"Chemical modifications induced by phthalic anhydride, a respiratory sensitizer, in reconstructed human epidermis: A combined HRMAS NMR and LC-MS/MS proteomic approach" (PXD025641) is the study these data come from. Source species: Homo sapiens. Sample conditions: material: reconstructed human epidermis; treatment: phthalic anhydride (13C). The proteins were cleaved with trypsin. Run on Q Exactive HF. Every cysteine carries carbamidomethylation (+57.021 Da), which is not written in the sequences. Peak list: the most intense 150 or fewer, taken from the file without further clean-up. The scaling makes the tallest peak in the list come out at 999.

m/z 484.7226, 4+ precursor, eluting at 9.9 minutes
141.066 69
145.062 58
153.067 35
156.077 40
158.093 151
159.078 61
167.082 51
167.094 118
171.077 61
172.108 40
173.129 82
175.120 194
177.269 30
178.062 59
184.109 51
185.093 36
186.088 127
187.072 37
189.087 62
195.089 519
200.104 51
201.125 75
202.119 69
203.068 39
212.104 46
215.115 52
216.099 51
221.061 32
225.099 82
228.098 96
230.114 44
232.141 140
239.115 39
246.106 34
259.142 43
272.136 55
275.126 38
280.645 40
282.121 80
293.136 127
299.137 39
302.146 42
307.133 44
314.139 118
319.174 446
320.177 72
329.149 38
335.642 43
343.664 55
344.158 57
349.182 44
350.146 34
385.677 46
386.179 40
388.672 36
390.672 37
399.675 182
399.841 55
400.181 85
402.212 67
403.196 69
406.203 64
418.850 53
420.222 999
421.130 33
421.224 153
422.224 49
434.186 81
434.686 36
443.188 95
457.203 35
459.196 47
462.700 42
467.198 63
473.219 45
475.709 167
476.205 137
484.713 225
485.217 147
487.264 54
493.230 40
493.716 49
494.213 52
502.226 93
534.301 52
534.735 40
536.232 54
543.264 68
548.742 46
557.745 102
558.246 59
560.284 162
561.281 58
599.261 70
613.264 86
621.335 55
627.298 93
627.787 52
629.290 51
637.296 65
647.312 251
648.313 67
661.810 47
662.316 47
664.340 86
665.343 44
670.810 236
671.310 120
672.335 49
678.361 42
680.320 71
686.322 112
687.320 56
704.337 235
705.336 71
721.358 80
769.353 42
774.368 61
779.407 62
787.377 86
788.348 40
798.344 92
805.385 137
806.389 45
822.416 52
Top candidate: HGHSGHGQSTQTGSR(cit)TSGR, probability 0.90
Monoisotopic mass: 1934.8692 Da | Share of listed intensity explained: 60% | Bond coverage: 14 of 18 | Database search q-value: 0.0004 | Observed mass: 1934.861 Da
Fragment annotation:
mz,ion
141.066,TG-H2O internal
145.062,SG internal
158.093,y1-NH3
159.078,TG internal
167.094,a2
171.077,ST-H2O internal
175.120,y1
186.088,GQ internal
189.087,ST internal
195.089,b2
202.119,TQ-CO internal
212.104,TQ-H2O internal
215.115,y2-NH3
216.099,QS internal
225.099,HS internal
230.114,TQ internal
232.141,y2
259.142,R(cit)T internal
280.645,y5-NH3++
282.121,GHS internal
302.146,y3-NH3
307.133,b6++
314.139,b3-H2O
319.174,y3
320.177,y3 isotope
335.642,b7++
390.672,b8-H2O++
399.675,b8++
402.212,y4-H2O
403.196,y4-NH3
420.222,y4
421.224,y4 isotope
422.224,y4 2nd isotope
434.186,b9-H2O++
434.686,b9-H2O++ isotope
443.188,b9++
476.205,b5
493.716,b10++
494.213,b10++ isotope
548.742,b11-H2O++
557.745,b11++
558.246,b11++ isotope
560.284,y5-NH3
599.261,b12-H2O++
613.264,b6
647.312,y6-NH3
648.313,y6-NH3 isotope
662.316,y13++
664.340,y6
665.343,y6 isotope
704.337,y7-NH3
705.336,y7-NH3 isotope
721.358,y7
798.344,b8
805.385,y8-NH3
806.389,y8-NH3 isotope
822.416,y8